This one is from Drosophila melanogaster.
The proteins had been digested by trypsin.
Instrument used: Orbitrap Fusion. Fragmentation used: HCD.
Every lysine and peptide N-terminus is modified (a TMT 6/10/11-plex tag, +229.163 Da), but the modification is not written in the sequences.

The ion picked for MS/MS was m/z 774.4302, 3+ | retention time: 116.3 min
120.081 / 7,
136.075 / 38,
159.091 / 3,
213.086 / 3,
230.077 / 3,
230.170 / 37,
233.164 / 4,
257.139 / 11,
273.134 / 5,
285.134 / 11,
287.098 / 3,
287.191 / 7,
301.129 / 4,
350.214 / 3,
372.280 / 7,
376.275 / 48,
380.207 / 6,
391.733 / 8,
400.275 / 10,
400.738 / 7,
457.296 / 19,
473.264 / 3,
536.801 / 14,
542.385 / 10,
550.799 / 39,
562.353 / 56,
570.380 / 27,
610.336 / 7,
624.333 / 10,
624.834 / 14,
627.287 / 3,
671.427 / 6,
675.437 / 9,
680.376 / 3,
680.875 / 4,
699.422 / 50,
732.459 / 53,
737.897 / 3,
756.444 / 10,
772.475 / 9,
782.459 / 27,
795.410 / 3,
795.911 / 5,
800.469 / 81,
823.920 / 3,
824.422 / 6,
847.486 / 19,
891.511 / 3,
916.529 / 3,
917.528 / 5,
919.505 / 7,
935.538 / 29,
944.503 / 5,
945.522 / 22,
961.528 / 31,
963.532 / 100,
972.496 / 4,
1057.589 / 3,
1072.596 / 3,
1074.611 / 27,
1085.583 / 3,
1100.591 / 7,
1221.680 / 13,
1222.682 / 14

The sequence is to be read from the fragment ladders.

The precursor has m/z 774.4302 and charge 3+, which gives a neutral mass of 2320.269 Da.

y ladder, read from the C-terminal end, beginning with water plus a proton (19.018):
y1 376.275: +357.257 = K(+229.16)
y2 562.353: +186.078 = W
y3 675.437: +113.084 = L/I
y4 732.459: +57.022 = G
y5 847.486: +115.027 = D
y6 961.528: +114.042 = N
y7 1074.611: +113.083 = L/I
y8 1221.680: +147.069 = F
From the end of the y ladder to the whole peptide (MH+): 1099.60 = an unread stretch

b ladder from the N-terminus, baseline proton = 1.007:
b1 287.191: +286.184 = G with the terminal +229.16
b2 400.275: +113.084 = L/I
b3 457.296: +57.021 = G
b4 570.380: +113.084 = L/I
b5 699.422: +129.042 = E
b6 800.469: +101.047 = T
b7 963.532: +163.063 = Y
b8 1100.591: +137.059 = H

For the matched peptide, GIGIETYHFLNDGLWK, the calculated mass is 2320.262 Da. The steps do not tell L from I, so the letters chosen there are not shown by the ladders.

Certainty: 99%
Fragment ions: Imm-F (120.081), Imm-Y (136.075), Imm-W (159.091), internal ND (230.077), tag ion (230.170), internal HF-28 (257.139), internal YH-28 (273.134), internal HF (285.134), internal NDG (287.098), b1 (287.191), internal YH (301.129), a2 (372.280), y1 (376.275), b2 (400.275), b3 (457.296), a4 (542.385), b8(2+) (550.799), y2 (562.353), b4 (570.380), b9(2+) (624.333), b9(2+) 13C (624.834), a5 (671.427), y3 (675.437), b10(2+) (680.875), b5 (699.422), y4 (732.459), b11(2+) (737.897), a6 (772.475), b6-18 (782.459), b12(2+) (795.410), b12(2+) 13C (795.911), b6 (800.469), b13(2+) (823.920), y5 (847.486), a7 (935.538), y6-17 (944.503), b7-18 (945.522), y6 (961.528), b7 (963.532), y7-17 (1057.589), a8 (1072.596), y7 (1074.611), b8 (1100.591), y8 (1221.680), y8 13C (1222.682)